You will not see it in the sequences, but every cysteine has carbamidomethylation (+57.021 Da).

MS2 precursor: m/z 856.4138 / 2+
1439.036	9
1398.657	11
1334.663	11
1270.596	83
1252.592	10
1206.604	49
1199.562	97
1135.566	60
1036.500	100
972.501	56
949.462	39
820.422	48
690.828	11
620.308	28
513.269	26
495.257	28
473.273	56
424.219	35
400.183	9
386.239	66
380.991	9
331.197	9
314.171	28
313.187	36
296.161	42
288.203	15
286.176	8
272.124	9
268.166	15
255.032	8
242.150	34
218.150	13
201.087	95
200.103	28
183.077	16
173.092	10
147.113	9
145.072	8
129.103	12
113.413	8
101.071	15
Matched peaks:
147.113  y1 +K
218.150  y2 +A
386.239  y4 +PA
473.273  y5 +S
620.308  y6 +M(+15.99)
820.422  y8 +SL
949.462  y9 +E
1036.500  y10 +S
1199.562  y11 +Y
1270.596  y12 +A
1398.657  y13 +Q
201.087  b2 +EA
314.171  b3 +I
513.269  b5 +QA
129.103  y1-18
972.501  y10-64
1135.566  y11-64
1206.604  y12-64
1252.592  y12-18
1334.663  y13-64
690.828  y13-18^2+
183.077  b2-18
296.161  b3-18
424.219  b4-18
495.257  b5-18
173.092  a2
286.176  a3
200.103  int(QA)
242.150  int(IQ)
313.187  int(AIQ)
101.071  immonium Q
Top candidate: EAIQAYSESLM(+15.99)SPAAK
Conf.: high, 99%
Other candidates: none in contention
Molecular formula: C73H118N18O27S | Monoisotopic mass: 1710.8135 Da | Precursor mass error: -0.2 ppm | Share of listed intensity explained: 92% | Cleavages seen: 12 of 15 | Species: Mus musculus | Stretches of unproven order: E1-A2, S9-L10, P13-A14

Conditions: Biological source: Mus musculus. Sample details: strain: NIH3T3; material: cell lysate; extract: biotinylated 20(S)-hydroxycholesterol probe pulldown. Proteins were proteolysed with trypsin. Acquired with HCD fragmentation.